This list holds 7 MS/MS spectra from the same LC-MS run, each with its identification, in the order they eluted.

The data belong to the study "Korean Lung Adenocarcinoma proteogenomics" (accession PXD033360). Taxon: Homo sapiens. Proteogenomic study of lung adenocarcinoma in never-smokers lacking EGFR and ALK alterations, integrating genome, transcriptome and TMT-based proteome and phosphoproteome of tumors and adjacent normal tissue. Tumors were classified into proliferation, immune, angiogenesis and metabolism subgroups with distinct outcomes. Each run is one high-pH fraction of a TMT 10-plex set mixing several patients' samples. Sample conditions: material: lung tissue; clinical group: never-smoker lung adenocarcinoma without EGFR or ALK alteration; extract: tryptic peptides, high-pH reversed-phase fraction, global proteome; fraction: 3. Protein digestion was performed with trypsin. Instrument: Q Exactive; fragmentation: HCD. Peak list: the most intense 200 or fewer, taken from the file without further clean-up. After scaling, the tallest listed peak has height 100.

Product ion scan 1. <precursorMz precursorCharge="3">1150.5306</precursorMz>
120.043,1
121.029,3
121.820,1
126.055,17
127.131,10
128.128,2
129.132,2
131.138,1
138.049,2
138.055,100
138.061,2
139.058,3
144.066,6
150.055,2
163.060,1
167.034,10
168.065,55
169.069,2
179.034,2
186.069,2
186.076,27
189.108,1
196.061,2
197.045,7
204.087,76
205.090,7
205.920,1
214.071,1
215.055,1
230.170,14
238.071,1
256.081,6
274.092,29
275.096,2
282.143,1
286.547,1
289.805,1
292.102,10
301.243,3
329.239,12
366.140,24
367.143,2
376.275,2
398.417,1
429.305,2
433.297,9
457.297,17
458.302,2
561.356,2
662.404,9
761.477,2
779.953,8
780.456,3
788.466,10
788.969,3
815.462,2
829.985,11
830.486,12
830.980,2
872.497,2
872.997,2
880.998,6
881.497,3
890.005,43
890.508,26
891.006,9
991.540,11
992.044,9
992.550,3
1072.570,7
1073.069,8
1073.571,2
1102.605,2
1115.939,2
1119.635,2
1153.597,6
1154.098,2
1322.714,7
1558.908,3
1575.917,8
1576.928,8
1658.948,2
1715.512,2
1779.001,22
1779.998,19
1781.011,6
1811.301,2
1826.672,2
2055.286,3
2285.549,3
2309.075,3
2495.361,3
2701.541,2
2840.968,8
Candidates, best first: {"[TMT6plex]-VQPFN[Glycan:HexNAc3Hex6NeuAc1]VTQGK[TMT6plex] with an M+1 precursor": 0.90}
Monoisotopic mass: 3447.5691 Da
Explained intensity: 80%
Protein's organism: Homo sapiens
Explained peaks: {"127.131": "reporter ion", "128.128": "reporter ion", "129.132": "reporter ion", "131.138": "reporter ion", "138.055": "HexNAc fragment oxonium", "139.058": "HexNAc fragment oxonium iso1", "144.066": "HexNAc fragment oxonium", "168.065": "HexNAc-2H2O oxonium", "169.069": "HexNAc-2H2O oxonium iso1", "186.076": "HexNAc-H2O oxonium", "204.087": "HexNAc oxonium", "205.090": "HexNAc oxonium iso1", "230.170": "tag ion", "274.092": "NeuAc-H2O oxonium", "275.096": "NeuAc-H2O oxonium iso1", "292.102": "NeuAc oxonium", "301.243": "a1", "329.239": "b1", "366.140": "HexHexNAc oxonium", "367.143": "HexHexNAc oxonium iso1", "376.275": "y1", "429.305": "a2", "433.297": "y2", "457.297": "b2", "458.302": "b2 iso1", "561.356": "y3", "662.404": "y4", "761.477": "y5", "788.466": "Y0^2", "788.969": "Y0^2 iso1", "815.462": "b5", "890.005": "Y1^2", "890.508": "Y1^2 iso1", "891.006": "Y1^2 iso2", "991.540": "Y2^2", "992.044": "Y2^2 iso1", "992.550": "Y2^2 iso2", "1072.570": "Y3^2", "1073.069": "Y3^2 iso1", "1073.571": "Y3^2 iso2", "1102.605": "y8-17", "1119.635": "y8", "1153.597": "Y4^2", "1154.098": "Y4^2 iso1", "1575.917": "Y0", "1576.928": "Y0 iso1", "1779.001": "Y1", "1779.998": "Y1 iso1", "1781.011": "Y1 iso2"}

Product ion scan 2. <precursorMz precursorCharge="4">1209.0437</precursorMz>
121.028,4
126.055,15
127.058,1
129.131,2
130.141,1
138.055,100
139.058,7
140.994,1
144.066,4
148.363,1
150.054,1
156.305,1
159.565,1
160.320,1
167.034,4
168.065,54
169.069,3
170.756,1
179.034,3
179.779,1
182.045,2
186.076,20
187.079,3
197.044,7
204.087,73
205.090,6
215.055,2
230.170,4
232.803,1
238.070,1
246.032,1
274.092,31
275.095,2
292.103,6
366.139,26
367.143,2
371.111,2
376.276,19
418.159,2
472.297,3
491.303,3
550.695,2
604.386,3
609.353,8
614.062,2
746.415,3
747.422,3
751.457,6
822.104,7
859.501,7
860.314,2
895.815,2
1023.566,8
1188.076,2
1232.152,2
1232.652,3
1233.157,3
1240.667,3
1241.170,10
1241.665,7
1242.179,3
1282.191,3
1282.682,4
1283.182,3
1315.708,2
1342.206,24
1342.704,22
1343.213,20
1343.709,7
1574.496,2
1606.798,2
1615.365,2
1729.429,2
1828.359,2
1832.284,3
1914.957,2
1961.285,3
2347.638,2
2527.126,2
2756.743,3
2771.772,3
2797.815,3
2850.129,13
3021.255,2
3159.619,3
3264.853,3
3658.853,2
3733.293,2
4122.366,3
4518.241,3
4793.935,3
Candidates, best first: {"[TMT6plex]-ELHHLQEQNVSNAFLDK[TMT6plex], glycosylated (about 2353 Da of glycan, composition uncertain)": 0.90}
Explained peaks: {"129.131": "reporter ion", "130.141": "reporter ion", "138.055": "HexNAc fragment oxonium", "139.058": "HexNAc fragment oxonium iso1", "144.066": "HexNAc fragment oxonium", "168.065": "HexNAc-2H2O oxonium", "169.069": "HexNAc-2H2O oxonium iso1", "186.076": "HexNAc-H2O oxonium", "187.079": "HexNAc-H2O oxonium iso1", "204.087": "HexNAc oxonium", "205.090": "HexNAc oxonium iso1", "230.170": "tag ion", "366.139": "HexHexNAc oxonium", "367.143": "HexHexNAc oxonium iso1", "376.276": "y1", "472.297": "b2", "491.303": "y2", "604.386": "y3", "609.353": "b3", "746.415": "b4", "747.422": "b4 iso1", "751.457": "y4", "859.501": "b5", "1023.566": "y7", "1240.667": "Y0^2", "1241.170": "Y0^2 iso1", "1241.665": "Y0^2 iso2", "1342.206": "Y1^2", "1342.704": "Y1^2 iso1", "1343.213": "Y1^2 iso2", "1343.709": "Y1^2 iso3"}

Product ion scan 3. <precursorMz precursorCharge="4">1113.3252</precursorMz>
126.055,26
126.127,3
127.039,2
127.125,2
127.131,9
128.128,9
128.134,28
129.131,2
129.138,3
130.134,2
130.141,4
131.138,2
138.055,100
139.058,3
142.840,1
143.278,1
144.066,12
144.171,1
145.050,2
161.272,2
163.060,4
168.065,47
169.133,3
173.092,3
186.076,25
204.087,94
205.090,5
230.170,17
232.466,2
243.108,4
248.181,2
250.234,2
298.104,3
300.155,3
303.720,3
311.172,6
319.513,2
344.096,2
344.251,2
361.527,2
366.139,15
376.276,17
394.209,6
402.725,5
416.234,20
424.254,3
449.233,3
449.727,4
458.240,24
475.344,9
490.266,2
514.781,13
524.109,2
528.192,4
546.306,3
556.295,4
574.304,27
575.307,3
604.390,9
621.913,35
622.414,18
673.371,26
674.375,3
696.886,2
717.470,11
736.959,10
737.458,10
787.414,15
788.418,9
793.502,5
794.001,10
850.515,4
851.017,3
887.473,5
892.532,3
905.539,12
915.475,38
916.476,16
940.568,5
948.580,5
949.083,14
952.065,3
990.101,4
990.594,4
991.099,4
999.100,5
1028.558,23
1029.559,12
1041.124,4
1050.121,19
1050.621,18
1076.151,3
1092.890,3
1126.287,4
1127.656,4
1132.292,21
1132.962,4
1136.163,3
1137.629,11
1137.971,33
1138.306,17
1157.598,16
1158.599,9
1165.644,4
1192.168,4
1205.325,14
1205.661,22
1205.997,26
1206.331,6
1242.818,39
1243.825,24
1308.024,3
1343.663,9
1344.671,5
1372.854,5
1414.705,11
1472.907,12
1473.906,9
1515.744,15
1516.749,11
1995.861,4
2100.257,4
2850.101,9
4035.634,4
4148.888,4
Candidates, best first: {"[TMT6plex]-ADGTVNQIEGEATPVNLTEPAK[TMT6plex]LEVK[TMT6plex] carrying about 1038 Da of N-glycan of unsettled composition, taking the precursor as the M+1 isotope peak": 0.90}
Explained peaks: {"126.127": "reporter ion", "127.125": "reporter ion", "127.131": "reporter ion", "128.128": "reporter ion", "128.134": "reporter ion", "129.131": "reporter ion", "129.138": "reporter ion", "130.134": "reporter ion", "130.141": "reporter ion", "131.138": "reporter ion", "138.055": "HexNAc fragment oxonium", "139.058": "HexNAc fragment oxonium iso1", "144.066": "HexNAc fragment oxonium", "168.065": "HexNAc-2H2O oxonium", "173.092": "AT internal", "186.076": "HexNAc-H2O oxonium", "204.087": "HexNAc oxonium", "205.090": "HexNAc oxonium iso1", "230.170": "tag ion", "243.108": "NQ internal", "300.155": "IEG internal", "311.172": "PVN internal", "366.139": "HexHexNAc oxonium", "376.276": "y1", "416.234": "b2", "424.254": "PVNL internal", "475.344": "y2", "528.192": "Hex2HexNAc oxonium", "546.306": "a4", "556.295": "b4-18", "574.304": "b4", "575.307": "b4 iso1", "604.390": "y3", "621.913": "y7^2", "622.414": "y7^2 iso1", "673.371": "b5", "674.375": "b5 iso1", "717.470": "y4", "736.959": "y9^2", "737.458": "y9^2 iso1", "787.414": "b6", "788.418": "b6 iso1", "793.502": "y10^2", "794.001": "y10^2 iso1", "850.515": "y11^2", "851.017": "y11^2 iso1", "887.473": "a7", "915.475": "b7", "916.476": "b7 iso1", "948.580": "y13^2", "990.101": "y14-18^2", "990.594": "y14-18^2 iso1", "991.099": "y14-18^2 iso2", "999.100": "y14^2", "1028.558": "b8", "1029.559": "b8 iso1", "1127.656": "y17^2", "1137.629": "Y0^3", "1137.971": "Y0^3 iso1", "1138.306": "Y0^3 iso2", "1157.598": "b9", "1158.599": "b9 iso1", "1192.168": "y18^2", "1205.325": "Y1^3", "1205.661": "Y1^3 iso1", "1205.997": "Y1^3 iso2", "1206.331": "Y1^3 iso3", "1242.818": "y7", "1243.825": "y7 iso1", "1343.663": "b11", "1344.671": "b11 iso1", "1414.705": "b12", "1472.907": "y9", "1473.906": "y9 iso1", "1515.744": "b13", "1516.749": "b13 iso1"}

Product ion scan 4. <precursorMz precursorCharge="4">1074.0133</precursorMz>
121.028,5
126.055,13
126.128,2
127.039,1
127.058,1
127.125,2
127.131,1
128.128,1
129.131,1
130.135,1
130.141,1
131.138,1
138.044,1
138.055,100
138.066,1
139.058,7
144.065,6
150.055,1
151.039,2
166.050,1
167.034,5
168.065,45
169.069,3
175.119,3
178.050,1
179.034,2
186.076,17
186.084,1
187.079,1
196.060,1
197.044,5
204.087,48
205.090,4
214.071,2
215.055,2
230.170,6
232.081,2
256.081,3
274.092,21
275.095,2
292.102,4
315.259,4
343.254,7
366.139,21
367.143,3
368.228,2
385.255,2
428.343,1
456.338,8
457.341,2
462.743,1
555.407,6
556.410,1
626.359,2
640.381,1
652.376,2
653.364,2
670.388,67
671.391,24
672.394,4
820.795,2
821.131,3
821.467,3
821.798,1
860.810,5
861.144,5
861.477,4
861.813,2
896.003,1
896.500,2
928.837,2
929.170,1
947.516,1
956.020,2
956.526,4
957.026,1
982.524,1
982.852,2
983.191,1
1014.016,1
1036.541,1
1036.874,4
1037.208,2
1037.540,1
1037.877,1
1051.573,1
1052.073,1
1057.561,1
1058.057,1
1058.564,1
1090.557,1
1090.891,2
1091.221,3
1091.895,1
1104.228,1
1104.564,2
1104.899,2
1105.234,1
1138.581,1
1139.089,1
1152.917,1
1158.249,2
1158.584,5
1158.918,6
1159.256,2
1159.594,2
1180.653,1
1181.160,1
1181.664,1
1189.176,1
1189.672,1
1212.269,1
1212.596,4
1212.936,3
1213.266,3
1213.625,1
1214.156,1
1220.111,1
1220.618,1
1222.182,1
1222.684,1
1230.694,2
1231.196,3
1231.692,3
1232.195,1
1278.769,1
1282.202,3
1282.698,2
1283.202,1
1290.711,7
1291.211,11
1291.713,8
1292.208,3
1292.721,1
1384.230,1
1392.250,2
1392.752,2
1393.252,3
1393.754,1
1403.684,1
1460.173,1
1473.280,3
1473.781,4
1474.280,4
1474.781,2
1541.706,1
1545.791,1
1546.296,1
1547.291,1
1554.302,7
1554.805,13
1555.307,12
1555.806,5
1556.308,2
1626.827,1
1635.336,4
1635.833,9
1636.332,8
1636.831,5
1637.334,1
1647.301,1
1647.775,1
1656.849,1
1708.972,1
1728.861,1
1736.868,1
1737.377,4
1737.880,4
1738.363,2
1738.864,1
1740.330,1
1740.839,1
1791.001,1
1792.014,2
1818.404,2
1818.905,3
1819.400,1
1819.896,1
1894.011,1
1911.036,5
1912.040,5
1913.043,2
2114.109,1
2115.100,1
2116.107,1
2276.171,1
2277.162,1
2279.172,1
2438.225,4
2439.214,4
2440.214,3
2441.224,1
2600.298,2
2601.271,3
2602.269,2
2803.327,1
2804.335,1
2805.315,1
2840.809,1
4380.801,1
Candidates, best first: {"[TMT6plex]-IIVPLNNREN[Glycan:HexNAc4Hex5NeuAc1]ISDPTSPLR with an M+2 precursor": 0.90}
Monoisotopic mass: 4290.0098 Da
Explained intensity: 71%
Protein's organism: Homo sapiens
Explained peaks: {"126.128": "reporter ion", "127.125": "reporter ion", "127.131": "reporter ion", "128.128": "reporter ion", "129.131": "reporter ion", "130.135": "reporter ion", "130.141": "reporter ion", "131.138": "reporter ion", "138.055": "HexNAc fragment oxonium", "139.058": "HexNAc fragment oxonium iso1", "144.065": "HexNAc fragment oxonium", "168.065": "HexNAc-2H2O oxonium", "169.069": "HexNAc-2H2O oxonium iso1", "175.119": "y1", "186.076": "HexNAc-H2O oxonium", "187.079": "HexNAc-H2O oxonium iso1", "204.087": "HexNAc oxonium", "205.090": "HexNAc oxonium iso1", "230.170": "tag ion", "274.092": "NeuAc-H2O oxonium", "275.095": "NeuAc-H2O oxonium iso1", "292.102": "NeuAc oxonium", "315.259": "a1", "343.254": "b1", "366.139": "HexHexNAc oxonium", "367.143": "HexHexNAc oxonium iso1", "368.228": "y3-17", "385.255": "y3", "456.338": "b2", "457.341": "b2 iso1", "555.407": "b3", "556.410": "b3 iso1", "652.376": "y6-18", "653.364": "y6-17", "670.388": "y6", "671.391": "y6 iso1", "672.394": "y6 iso2", "860.810": "Y1^3", "861.144": "Y1^3 iso1", "861.477": "Y1^3 iso2", "861.813": "Y1^3 iso3", "1036.541": "Y4^3", "1036.874": "Y4^3 iso1", "1037.208": "Y4^3 iso2", "1037.540": "Y4^3 iso3", "1290.711": "Y1^2", "1291.211": "Y1^2 iso1", "1291.713": "Y1^2 iso2", "1292.208": "Y1^2 iso3", "1392.250": "Y2^2", "1392.752": "Y2^2 iso1", "1393.252": "Y2^2 iso2", "1393.754": "Y2^2 iso3", "1473.280": "Y3^2", "1473.781": "Y3^2 iso1", "1474.280": "Y3^2 iso2", "1474.781": "Y3^2 iso3", "1554.302": "Y4^2", "1554.805": "Y4^2 iso1", "1555.307": "Y4^2 iso2", "1555.806": "Y4^2 iso3", "1635.336": "Y5^2", "1635.833": "Y5^2 iso1", "1636.332": "Y5^2 iso2", "1636.831": "Y5^2 iso3"}

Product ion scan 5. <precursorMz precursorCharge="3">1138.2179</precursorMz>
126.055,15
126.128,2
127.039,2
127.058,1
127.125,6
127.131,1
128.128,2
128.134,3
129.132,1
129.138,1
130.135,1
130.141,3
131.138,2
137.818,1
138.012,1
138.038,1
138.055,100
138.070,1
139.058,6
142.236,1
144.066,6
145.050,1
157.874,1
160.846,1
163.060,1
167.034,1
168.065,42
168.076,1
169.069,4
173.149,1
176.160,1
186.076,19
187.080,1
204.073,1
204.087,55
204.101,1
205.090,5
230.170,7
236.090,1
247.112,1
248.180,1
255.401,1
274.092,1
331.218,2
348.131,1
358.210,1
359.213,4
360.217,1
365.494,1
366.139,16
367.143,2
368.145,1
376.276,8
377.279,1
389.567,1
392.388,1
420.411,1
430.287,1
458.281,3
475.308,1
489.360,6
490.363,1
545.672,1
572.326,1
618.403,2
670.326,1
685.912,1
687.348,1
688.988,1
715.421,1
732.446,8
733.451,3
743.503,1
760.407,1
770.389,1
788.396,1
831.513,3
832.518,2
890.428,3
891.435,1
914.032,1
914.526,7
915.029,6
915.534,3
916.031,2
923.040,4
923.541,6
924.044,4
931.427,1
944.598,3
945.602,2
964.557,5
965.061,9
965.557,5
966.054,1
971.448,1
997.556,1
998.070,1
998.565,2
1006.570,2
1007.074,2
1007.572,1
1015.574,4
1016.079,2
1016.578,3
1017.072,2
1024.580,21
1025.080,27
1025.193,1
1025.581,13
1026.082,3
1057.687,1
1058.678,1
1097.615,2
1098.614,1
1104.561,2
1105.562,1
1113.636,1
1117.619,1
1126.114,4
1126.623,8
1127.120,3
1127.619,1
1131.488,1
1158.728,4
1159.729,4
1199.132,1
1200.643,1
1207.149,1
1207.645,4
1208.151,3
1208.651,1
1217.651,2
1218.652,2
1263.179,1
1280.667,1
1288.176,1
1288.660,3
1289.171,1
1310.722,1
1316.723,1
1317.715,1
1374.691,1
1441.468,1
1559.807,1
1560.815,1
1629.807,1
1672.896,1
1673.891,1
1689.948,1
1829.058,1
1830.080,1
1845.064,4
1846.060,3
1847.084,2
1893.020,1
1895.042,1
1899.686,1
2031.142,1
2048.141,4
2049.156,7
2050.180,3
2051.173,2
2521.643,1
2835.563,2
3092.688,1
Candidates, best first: {"[TMT6plex]-EVN[Glycan:HexNAc3Hex5Fuc1]DTLLVNELK[TMT6plex] with an M+2 precursor": 0.90}
Monoisotopic mass: 3409.6262 Da
Explained intensity: 76%
Protein's organism: Homo sapiens
Explained peaks: {"126.128": "reporter ion", "127.125": "reporter ion", "127.131": "reporter ion", "128.128": "reporter ion", "128.134": "reporter ion", "129.132": "reporter ion", "129.138": "reporter ion", "130.135": "reporter ion", "130.141": "reporter ion", "131.138": "reporter ion", "138.055": "HexNAc fragment oxonium", "139.058": "HexNAc fragment oxonium iso1", "144.066": "HexNAc fragment oxonium", "168.065": "HexNAc-2H2O oxonium", "169.069": "HexNAc-2H2O oxonium iso1", "186.076": "HexNAc-H2O oxonium", "187.080": "HexNAc-H2O oxonium iso1", "204.087": "HexNAc oxonium", "205.090": "HexNAc oxonium iso1", "230.170": "tag ion", "331.218": "a1", "359.213": "b1", "360.217": "b1 iso1", "366.139": "HexHexNAc oxonium", "367.143": "HexHexNAc oxonium iso1", "368.145": "HexHexNAc oxonium iso2", "376.276": "y1", "377.279": "y1 iso1", "458.281": "b2", "489.360": "y2", "490.363": "y2 iso1", "572.326": "b3", "618.403": "y3", "732.446": "y4", "733.451": "y4 iso1", "831.513": "y5", "832.518": "y5 iso1", "923.040": "Y0^2", "923.541": "Y0^2 iso1", "924.044": "Y0^2 iso2", "944.598": "y6", "945.602": "y6 iso1", "1024.580": "Y1^2", "1025.080": "Y1^2 iso1", "1025.581": "Y1^2 iso2", "1026.082": "Y1^2 iso3", "1097.615": "Y1+Fuc^2", "1126.114": "Y2^2", "1126.623": "Y2^2 iso1", "1127.120": "Y2^2 iso2", "1127.619": "Y2^2 iso3", "1158.728": "y8", "1159.729": "y8 iso1", "1845.064": "Y0", "1846.060": "Y0 iso1", "2048.141": "Y1", "2049.156": "Y1 iso1"}

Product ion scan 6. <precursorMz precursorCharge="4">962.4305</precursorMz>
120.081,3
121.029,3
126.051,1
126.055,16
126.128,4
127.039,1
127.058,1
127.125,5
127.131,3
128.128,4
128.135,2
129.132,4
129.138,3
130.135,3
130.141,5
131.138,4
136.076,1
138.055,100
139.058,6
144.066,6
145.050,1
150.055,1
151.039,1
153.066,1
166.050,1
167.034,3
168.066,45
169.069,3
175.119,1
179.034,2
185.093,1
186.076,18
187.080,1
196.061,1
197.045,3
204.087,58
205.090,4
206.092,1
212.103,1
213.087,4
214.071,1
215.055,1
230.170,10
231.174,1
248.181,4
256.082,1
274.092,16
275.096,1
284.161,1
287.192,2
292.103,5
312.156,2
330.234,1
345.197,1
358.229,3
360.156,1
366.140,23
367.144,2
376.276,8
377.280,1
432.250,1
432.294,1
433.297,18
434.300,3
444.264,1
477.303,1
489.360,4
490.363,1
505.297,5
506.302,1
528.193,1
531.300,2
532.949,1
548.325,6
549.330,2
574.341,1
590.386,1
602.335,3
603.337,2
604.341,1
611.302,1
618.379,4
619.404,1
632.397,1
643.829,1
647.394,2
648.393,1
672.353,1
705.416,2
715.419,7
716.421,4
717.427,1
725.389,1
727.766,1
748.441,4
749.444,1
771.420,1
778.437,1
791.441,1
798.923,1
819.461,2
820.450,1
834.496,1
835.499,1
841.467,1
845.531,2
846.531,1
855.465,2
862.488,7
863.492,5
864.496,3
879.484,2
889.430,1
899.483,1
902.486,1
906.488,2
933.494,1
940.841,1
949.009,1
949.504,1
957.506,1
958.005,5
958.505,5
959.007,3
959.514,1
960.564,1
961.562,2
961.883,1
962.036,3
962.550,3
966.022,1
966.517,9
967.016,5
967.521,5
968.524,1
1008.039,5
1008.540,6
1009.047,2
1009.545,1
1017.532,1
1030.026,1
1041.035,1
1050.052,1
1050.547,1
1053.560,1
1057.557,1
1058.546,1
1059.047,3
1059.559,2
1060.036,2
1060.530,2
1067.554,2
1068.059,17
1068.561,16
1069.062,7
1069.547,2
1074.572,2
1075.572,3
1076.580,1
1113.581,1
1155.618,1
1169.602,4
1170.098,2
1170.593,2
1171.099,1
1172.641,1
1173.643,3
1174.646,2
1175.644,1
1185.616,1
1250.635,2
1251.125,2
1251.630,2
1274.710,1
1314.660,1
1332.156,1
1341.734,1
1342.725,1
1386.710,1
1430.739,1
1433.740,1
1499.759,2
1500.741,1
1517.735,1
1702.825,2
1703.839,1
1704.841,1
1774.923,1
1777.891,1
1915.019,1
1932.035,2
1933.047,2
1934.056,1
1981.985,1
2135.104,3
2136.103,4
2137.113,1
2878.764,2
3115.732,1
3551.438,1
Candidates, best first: {"[TMT6plex]-GAFISN[Glycan:HexNAc4Hex5NeuAc1]FSMTVDGK[TMT6plex] with an M+1 precursor": 0.90}
Monoisotopic mass: 3844.6999 Da
Explained intensity: 70%
Protein's organism: Homo sapiens
Explained peaks: {"120.081": "Imm-F", "126.128": "reporter ion", "127.125": "reporter ion", "127.131": "reporter ion", "128.128": "reporter ion", "128.135": "reporter ion", "129.132": "reporter ion", "129.138": "reporter ion", "130.135": "reporter ion", "130.141": "reporter ion", "131.138": "reporter ion", "138.055": "HexNAc fragment oxonium", "139.058": "HexNAc fragment oxonium iso1", "144.066": "HexNAc fragment oxonium", "168.066": "HexNAc-2H2O oxonium", "169.069": "HexNAc-2H2O oxonium iso1", "186.076": "HexNAc-H2O oxonium", "187.080": "HexNAc-H2O oxonium iso1", "204.087": "HexNAc oxonium", "205.090": "HexNAc oxonium iso1", "206.092": "HexNAc oxonium iso2", "230.170": "tag ion", "231.174": "tag ion iso1", "274.092": "NeuAc-H2O oxonium", "275.096": "NeuAc-H2O oxonium iso1", "287.192": "b1", "292.103": "NeuAc oxonium", "330.234": "a2", "358.229": "b2", "366.140": "HexHexNAc oxonium", "367.144": "HexHexNAc oxonium iso1", "376.276": "y1", "377.280": "y1 iso1", "433.297": "y2", "434.300": "y2 iso1", "477.303": "a3", "505.297": "b3", "506.302": "b3 iso1", "531.300": "y3-17", "548.325": "y3", "549.330": "y3 iso1", "590.386": "a4", "618.379": "b4", "647.394": "y4", "648.393": "y4 iso1", "705.416": "b5", "748.441": "y5", "749.444": "y5 iso1", "819.461": "b6", "879.484": "y6", "966.517": "b7", "967.521": "b7 iso1", "968.524": "b7 iso2", "1068.059": "Y1^2", "1068.561": "Y1^2 iso1", "1069.062": "Y1^2 iso2", "1113.581": "y8", "1169.602": "Y2^2", "1170.098": "Y2^2 iso1", "1170.593": "Y2^2 iso2", "1171.099": "Y2^2 iso3", "1250.635": "Y3^2", "1499.759": "b12", "1932.035": "Y0", "1933.047": "Y0 iso1", "1934.056": "Y0 iso2", "2135.104": "Y1", "2136.103": "Y1 iso1", "2137.113": "Y1 iso2"}

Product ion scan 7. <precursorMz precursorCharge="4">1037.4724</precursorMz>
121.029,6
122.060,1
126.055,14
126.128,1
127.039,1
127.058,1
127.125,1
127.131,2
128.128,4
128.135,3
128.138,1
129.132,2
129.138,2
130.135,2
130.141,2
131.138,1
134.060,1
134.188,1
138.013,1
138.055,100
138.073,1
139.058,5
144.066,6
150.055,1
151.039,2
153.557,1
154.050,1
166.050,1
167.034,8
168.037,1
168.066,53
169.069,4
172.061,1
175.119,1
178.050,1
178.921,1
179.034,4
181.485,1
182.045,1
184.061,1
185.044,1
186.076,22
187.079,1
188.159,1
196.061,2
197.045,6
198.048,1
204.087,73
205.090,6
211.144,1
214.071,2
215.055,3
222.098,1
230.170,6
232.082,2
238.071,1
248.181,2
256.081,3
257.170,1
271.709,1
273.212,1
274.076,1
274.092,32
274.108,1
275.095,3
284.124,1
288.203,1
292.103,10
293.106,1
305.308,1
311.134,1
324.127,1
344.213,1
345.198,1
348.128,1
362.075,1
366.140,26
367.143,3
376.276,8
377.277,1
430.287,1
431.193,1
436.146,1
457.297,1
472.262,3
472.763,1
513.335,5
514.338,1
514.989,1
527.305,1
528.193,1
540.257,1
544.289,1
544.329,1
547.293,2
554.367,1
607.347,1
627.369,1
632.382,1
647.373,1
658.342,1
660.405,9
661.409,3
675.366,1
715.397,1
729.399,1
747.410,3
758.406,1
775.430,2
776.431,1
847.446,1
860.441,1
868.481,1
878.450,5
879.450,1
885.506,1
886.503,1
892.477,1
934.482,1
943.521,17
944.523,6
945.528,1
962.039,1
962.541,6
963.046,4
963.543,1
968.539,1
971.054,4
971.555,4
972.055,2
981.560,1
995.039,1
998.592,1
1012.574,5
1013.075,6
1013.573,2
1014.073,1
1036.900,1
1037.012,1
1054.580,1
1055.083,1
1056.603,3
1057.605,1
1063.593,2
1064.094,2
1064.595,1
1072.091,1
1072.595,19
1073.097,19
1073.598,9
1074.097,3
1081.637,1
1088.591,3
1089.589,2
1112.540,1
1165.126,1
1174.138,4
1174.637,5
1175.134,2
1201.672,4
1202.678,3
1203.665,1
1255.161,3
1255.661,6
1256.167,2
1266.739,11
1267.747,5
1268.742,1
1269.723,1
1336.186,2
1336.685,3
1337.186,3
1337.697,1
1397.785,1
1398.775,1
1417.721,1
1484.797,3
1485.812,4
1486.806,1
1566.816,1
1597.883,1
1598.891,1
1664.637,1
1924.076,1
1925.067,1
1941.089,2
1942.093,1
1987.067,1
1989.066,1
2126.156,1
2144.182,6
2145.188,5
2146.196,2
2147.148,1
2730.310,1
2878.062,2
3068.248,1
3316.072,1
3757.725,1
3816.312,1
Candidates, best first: {"[TMT6plex]-N[Glycan:HexNAc4Hex5NeuAc2]LSMPLLPADFHK[TMT6plex] with an M+1 precursor": 0.90}
Monoisotopic mass: 4144.8684 Da
Explained intensity: 78%
Protein's organism: Homo sapiens
Explained peaks: {"126.128": "reporter ion", "127.125": "reporter ion", "127.131": "reporter ion", "128.128": "reporter ion", "128.135": "reporter ion", "128.138": "reporter ion", "129.132": "reporter ion", "129.138": "reporter ion", "130.135": "reporter ion", "130.141": "reporter ion", "131.138": "reporter ion", "138.055": "HexNAc fragment oxonium", "139.058": "HexNAc fragment oxonium iso1", "144.066": "HexNAc fragment oxonium", "168.066": "HexNAc-2H2O oxonium", "169.069": "HexNAc-2H2O oxonium iso1", "186.076": "HexNAc-H2O oxonium", "187.079": "HexNAc-H2O oxonium iso1", "204.087": "HexNAc oxonium", "205.090": "HexNAc oxonium iso1", "211.144": "PL internal", "230.170": "tag ion", "274.092": "NeuAc-H2O oxonium", "275.095": "NeuAc-H2O oxonium iso1", "284.124": "PAD internal", "292.103": "NeuAc oxonium", "293.106": "NeuAc oxonium iso1", "366.140": "HexHexNAc oxonium", "367.143": "HexHexNAc oxonium iso1", "376.276": "y1", "377.277": "y1 iso1", "431.193": "PADF internal", "457.297": "b2", "472.262": "y6^2", "472.763": "y6^2 iso1", "513.335": "y2", "514.338": "y2 iso1", "607.347": "PLLPAD internal", "660.405": "y3", "661.409": "y3 iso1", "758.406": "y4-17", "775.430": "y4", "776.431": "y4 iso1", "868.481": "b6-17", "885.506": "b6", "886.503": "b6 iso1", "943.521": "y6", "944.523": "y6 iso1", "945.528": "y6 iso2", "971.054": "Y0^2", "971.555": "Y0^2 iso1", "972.055": "Y0^2 iso2", "981.560": "b7-17", "998.592": "b7", "1056.603": "y7", "1057.605": "y7 iso1", "1072.595": "Y1^2", "1073.097": "Y1^2 iso1", "1073.598": "Y1^2 iso2", "1074.097": "Y1^2 iso3", "1174.138": "Y2^2", "1174.637": "Y2^2 iso1", "1175.134": "Y2^2 iso2", "1255.161": "Y3^2", "1255.661": "Y3^2 iso1", "1256.167": "Y3^2 iso2", "1266.739": "y9", "1267.747": "y9 iso1", "1268.742": "y9 iso2", "1336.186": "Y4^2", "1336.685": "Y4^2 iso1", "1337.186": "Y4^2 iso2", "1337.697": "Y4^2 iso3", "1397.785": "y10", "1941.089": "Y0", "1942.093": "Y0 iso1", "2144.182": "Y1", "2145.188": "Y1 iso1", "2146.196": "Y1 iso2"}